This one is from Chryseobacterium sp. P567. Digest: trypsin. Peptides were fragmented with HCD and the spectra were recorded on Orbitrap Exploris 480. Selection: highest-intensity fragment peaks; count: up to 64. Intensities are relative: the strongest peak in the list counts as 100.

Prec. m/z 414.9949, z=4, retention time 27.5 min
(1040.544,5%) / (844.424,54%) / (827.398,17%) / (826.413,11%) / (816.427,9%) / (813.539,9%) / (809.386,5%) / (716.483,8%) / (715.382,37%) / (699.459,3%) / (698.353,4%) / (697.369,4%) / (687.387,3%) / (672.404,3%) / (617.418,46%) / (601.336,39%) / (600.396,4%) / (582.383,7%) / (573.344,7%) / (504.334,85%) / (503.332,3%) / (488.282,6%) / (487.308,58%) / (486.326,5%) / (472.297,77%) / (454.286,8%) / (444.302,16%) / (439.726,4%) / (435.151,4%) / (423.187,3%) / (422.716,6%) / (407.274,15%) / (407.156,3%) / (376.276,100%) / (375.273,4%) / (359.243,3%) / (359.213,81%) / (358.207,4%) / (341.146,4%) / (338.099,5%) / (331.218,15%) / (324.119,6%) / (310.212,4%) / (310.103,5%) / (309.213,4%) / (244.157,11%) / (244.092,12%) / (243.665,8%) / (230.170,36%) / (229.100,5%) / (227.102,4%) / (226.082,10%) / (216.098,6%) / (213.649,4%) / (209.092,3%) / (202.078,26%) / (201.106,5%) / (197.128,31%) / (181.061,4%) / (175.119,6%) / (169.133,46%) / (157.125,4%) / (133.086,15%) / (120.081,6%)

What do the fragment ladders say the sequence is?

The precursor m/z of 414.9949 at charge 4+ translates to a neutral mass of 1655.950 Da.

y series | from C-terminus | start H2O + H+ (19.018):
y1 376.276: +357.258 = K(+229.16)
y2 504.334: +128.058 = Q
y3 617.418: +113.084 = L/I
y4 716.483: +99.065 = V
y5 813.539: +97.056 = P
From the last y ion up to MH+: 843.42 = a stretch of undetermined residues

b series, N-terminal residue first, counted from a proton (1.007):
b1 359.213: +358.206 = E with the terminal +229.16
b2 472.297: +113.084 = L/I
b3 601.336: +129.039 = E
b4 715.382: +114.046 = N
b5 844.424: +129.042 = E
b7 1040.544: +196.120 = a gap that fits P + V (order open)
(MH+ - H2O) less the final b ion: 598.40 = a stretch of undetermined residues

Matched peptide: (tmt)-ELENEPVIQK(tmt). Calculated mass: 1655.950 Da. Telling L from I takes more than these masses.

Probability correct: 0.99
Peak labels:
376.28 y1+
504.33 y2+
617.42 y3+
309.21 y3++
716.48 y4+
813.54 y5+
407.27 y5++
359.21 b1+
472.30 b2+
601.34 b3+
715.38 b4+
844.42 b5+
1040.54 b7+
486.33 y2-H2O+
487.31 y2-NH3+
244.16 y2-NH3++
600.40 y3-NH3+
699.46 y4-NH3+
454.29 b2-H2O+
697.37 b4-H2O+
698.35 b4-NH3+
826.41 b5-H2O+
827.40 b5-NH3+
331.22 a1+
444.30 a2+
573.34 a3+
687.39 a4+
816.43 a5+
169.13 int(PV-CO)
197.13 int(PV)
209.09 int(EP-H2O)
216.10 int(EN-CO)
226.08 int(EN-H2O)
227.10 int(EP)
244.09 int(EN)
310.21 int(PVI)
341.15 int(NEP)
230.17 whole tag